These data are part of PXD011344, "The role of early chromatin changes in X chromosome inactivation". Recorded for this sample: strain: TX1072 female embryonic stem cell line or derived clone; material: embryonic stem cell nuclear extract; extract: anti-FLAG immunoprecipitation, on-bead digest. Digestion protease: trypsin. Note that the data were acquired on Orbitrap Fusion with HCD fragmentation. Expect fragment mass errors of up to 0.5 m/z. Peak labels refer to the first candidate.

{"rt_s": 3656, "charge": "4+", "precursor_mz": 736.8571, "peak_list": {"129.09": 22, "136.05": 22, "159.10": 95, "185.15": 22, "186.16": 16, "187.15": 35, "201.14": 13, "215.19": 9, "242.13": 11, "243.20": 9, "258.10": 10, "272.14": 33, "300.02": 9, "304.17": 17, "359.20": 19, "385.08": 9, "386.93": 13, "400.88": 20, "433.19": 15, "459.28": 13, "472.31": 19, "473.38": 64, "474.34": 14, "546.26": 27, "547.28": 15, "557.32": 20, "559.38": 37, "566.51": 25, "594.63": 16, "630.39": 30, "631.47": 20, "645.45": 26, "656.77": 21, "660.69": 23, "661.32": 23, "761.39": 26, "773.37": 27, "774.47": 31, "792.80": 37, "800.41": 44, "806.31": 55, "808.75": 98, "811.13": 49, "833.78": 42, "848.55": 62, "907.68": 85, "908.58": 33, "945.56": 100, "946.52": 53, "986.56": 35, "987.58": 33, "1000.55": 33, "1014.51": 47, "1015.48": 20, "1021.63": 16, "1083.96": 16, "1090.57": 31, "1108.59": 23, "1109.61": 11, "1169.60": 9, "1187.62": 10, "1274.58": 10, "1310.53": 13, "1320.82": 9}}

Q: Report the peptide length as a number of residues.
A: 27 residues long.

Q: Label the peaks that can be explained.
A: y3 (359.20), y4 (472.31), y9^2 (473.38), y5 (559.38), y10^2 (566.51), y6 (630.39), b16^2 (833.78), y8 (848.55), b17^2 (907.68), y9 (945.56), y9+i (946.52), b18^2 (1000.55), b11 (1108.59), b11+i (1109.61)

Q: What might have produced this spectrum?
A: TGSKDSSTQTDKSTELFWPSMASLPSR, probability 0.99

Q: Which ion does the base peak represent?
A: The peak at m/z 945.56 comes from y9, that is, the last 9 residues (PSMASLPSR), charge 1+.

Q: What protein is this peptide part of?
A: Angiomotin-like protein 1 (Amotl1, Q9D4H4), residues 882 to 908.

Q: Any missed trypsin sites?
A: The enzyme failed to cut after K4 and K12, giving a count of 2.

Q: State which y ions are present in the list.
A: y3, y4, y5, y6, y8, y9 and y10.